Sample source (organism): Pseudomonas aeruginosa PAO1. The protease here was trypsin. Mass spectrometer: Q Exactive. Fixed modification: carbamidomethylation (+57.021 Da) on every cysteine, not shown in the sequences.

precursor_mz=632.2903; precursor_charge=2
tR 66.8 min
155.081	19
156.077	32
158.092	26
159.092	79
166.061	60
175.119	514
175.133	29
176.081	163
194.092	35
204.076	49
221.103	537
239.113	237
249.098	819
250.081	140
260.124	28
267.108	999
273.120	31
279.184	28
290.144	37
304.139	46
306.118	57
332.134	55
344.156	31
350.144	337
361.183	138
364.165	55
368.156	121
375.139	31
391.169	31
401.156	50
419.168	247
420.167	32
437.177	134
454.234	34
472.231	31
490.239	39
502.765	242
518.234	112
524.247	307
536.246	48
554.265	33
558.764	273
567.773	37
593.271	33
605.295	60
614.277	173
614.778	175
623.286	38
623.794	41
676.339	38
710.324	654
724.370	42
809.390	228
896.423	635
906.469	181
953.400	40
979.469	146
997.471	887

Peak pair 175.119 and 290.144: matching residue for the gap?
Here the gap is 115.025, a match for aspartate (D) with its residue mass of 115.027.

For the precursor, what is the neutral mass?
(m/z − 1.00728) × 2 = 1262.566 Da.

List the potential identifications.
EHTSVWYADR
Probability correct: 0.99

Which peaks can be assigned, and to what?
158.092 -> y1-17 | 159.092 -> imm. W | 175.119 -> y1 | 239.113 -> a2 | 249.098 -> b2-18 | 267.108 -> b2 | 273.120 -> y2-17 | 290.144 -> y2 | 344.156 -> y3-17 | 350.144 -> b3-18 | 361.183 -> y3 | 368.156 -> b3 | 437.177 -> b4-18 | 490.239 -> y8-18^2+ | 524.247 -> y4 | 536.246 -> b5-18 | 558.764 -> y9-18^2+ | 567.773 -> y9^2+ | 623.286 -> parent-18^2+ | 710.324 -> y5 | 809.390 -> y6 | 896.423 -> y7 | 979.469 -> y8-18 | 997.471 -> y8

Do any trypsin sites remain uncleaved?
No site was missed.

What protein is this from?
Small ribosomal subunit protein uS3 (rpsC, Q9HWE1), residues 17 to 26.

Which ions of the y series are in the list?
y1, y2, y3, y4, y5, y6, y7, y8 and y9.

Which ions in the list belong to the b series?
b2 and b3.